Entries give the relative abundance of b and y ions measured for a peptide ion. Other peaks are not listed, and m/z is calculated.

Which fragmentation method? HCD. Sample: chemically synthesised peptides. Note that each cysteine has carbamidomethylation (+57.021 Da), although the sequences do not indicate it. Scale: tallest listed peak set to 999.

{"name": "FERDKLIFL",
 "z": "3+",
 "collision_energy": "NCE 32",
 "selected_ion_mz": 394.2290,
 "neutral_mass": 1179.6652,
 "peakList": [[132.102, 999, "y1"], [277.118, 82, "b2"], [279.170, 220, "y2"], [338.674, 64, "b5++"], [395.216, 557, "b6++"], [433.219, 98, "b3"], [451.758, 186, "b7++"], [517.306, 19, "y8++"], [548.246, 434, "b4"], [676.341, 696, "b5"], [789.425, 662, "b6"], [902.509, 149, "b7"]]}

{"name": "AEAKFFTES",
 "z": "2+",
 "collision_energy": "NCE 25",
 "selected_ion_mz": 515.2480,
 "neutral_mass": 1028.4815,
 "peakList": [[106.050, 482, "y1"], [201.087, 853, "b2"], [235.092, 139, "y2"], [272.124, 78, "b3"], [336.140, 102, "y3"], [347.682, 7, "b6++"], [398.205, 74, "b7++"], [400.219, 55, "b4"], [462.727, 121, "b8++"], [479.729, 8, "y8++"], [547.287, 97, "b5"], [630.277, 50, "y5"], [694.356, 286, "b6"], [758.372, 162, "y6"], [795.404, 517, "b7"], [829.409, 999, "y7"], [924.446, 441, "b8"], [958.452, 56, "y8"]]}

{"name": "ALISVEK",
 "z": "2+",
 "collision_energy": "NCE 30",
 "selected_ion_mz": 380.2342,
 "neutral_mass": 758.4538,
 "peakList": [[147.113, 165, "y1"], [185.128, 366, "b2"], [276.155, 308, "y2"], [288.174, 33, "y5++"], [298.213, 17, "b3"], [344.716, 18, "y6++"], [375.224, 152, "y3"], [462.256, 672, "y4"], [575.340, 999, "y5"], [688.424, 79, "y6"]]}

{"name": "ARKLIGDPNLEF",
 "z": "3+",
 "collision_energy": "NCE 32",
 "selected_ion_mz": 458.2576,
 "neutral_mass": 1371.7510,
 "peakList": [[166.086, 999, "y1"], [377.732, 183, "b7++"], [426.259, 86, "b8++"], [483.280, 491, "b9++"], [539.822, 127, "b10++"], [582.409, 52, "b5"], [639.430, 54, "b6"], [754.457, 482, "b7"], [965.553, 214, "b9"]]}

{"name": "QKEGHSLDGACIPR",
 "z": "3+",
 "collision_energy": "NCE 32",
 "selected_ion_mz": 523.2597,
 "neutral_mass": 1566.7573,
 "peakList": [[175.119, 148, "y1"], [272.172, 445, "y2"], [273.147, 116, "y4++"], [290.646, 17, "b5++"], [308.665, 24, "y5++"], [385.256, 278, "y3"], [386.203, 23, "b3"], [512.246, 100, "b10++"], [545.286, 803, "y4"], [591.788, 30, "y11++"], [616.324, 180, "y5"], [656.309, 153, "y12++"], [673.345, 912, "y6"], [720.357, 87, "y13++"], [788.372, 999, "y7"], [901.456, 234, "y8"], [988.488, 210, "y9"]]}

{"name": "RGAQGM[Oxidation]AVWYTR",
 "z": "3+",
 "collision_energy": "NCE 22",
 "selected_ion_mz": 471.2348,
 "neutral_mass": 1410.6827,
 "peakList": [[175.119, 17, "y1"], [207.116, 10, "b4++"], [220.119, 3, "y3++"], [235.627, 30, "b5++"], [276.167, 34, "y2"], [285.167, 4, "b3"], [309.145, 291, "b6++"], [313.158, 91, "y4++"], [344.663, 268, "b7++"], [362.692, 54, "y5++"], [394.198, 70, "b8++"], [398.211, 7, "y6++"], [413.226, 35, "b4"], [439.230, 225, "y3"], [470.247, 166, "b5"], [487.237, 55, "b9++"], [500.239, 2, "y8++"], [617.282, 194, "b6"], [625.309, 999, "y4"], [688.320, 442, "b7"], [724.378, 138, "y5"], [787.388, 140, "b8"], [795.415, 124, "y6"], [942.450, 2, "y7"], [973.467, 9, "b9"], [999.472, 2, "y8"]]}

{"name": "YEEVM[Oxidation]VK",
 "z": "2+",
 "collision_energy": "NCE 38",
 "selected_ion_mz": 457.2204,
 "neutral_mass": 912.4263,
 "peakList": [[147.113, 676, "y1"], [246.181, 838, "y2"], [293.113, 490, "b2"], [393.217, 999, "y3"], [422.156, 128, "b3"], [492.285, 458, "y4"], [621.328, 659, "y5"], [750.370, 439, "y6"]]}

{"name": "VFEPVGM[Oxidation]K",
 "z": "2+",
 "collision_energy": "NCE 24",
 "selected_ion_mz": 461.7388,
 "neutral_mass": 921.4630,
 "peakList": [[147.113, 13, "y1"], [225.623, 3, "y4++"], [247.144, 723, "b2"], [274.149, 53, "y5++"], [294.148, 10, "y2"], [338.670, 15, "y6++"], [351.170, 113, "y3"], [376.187, 180, "b3"], [412.205, 76, "y7++"], [450.238, 28, "y4"], [473.239, 5, "b4"], [547.291, 999, "y5"], [572.308, 6, "b5"], [629.329, 2, "b6"], [676.333, 746, "y6"], [776.365, 4, "b7"], [823.402, 277, "y7"]]}